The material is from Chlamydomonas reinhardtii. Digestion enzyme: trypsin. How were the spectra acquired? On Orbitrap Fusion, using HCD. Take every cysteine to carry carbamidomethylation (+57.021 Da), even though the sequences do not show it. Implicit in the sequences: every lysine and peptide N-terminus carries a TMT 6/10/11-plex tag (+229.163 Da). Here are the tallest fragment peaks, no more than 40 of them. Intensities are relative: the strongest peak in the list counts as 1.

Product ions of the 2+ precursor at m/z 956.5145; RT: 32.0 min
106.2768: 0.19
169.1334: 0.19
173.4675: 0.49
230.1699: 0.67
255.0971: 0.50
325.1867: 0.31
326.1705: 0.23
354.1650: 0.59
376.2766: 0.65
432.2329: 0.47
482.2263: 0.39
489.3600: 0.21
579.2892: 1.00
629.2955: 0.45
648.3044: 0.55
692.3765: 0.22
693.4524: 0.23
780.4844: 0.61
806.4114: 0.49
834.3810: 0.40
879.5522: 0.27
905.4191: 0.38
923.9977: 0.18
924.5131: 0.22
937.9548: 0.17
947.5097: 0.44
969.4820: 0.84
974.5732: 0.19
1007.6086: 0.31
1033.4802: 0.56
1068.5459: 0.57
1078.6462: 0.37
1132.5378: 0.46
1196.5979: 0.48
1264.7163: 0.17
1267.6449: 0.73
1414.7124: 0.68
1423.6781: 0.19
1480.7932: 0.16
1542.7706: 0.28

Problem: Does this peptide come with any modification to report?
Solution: Negative.

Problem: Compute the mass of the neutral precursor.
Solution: 1911.014 Da; that is (m/z − 1.00728) times 2.

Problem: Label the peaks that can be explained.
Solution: 376.2766 is y1, 489.3600 is y2, 693.4524 is y4, 780.4844 is y5, 879.5522 is y6, 1007.6086 is y7, 1078.6462 is y8, 1264.7163 is y9, 1480.7932 is y11, 432.2329 is b2, 648.3044 is b4, 834.3810 is b5, 905.4191 is b6, 1033.4802 is b7, 1132.5378 is b8, 1423.6781 is b11, 947.5097 is prec-H2O 2+, 230.1699 is intact tag

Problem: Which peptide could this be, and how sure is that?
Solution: SDSEWAQVSGFLK
Confidence: firm
Alternative assignments: none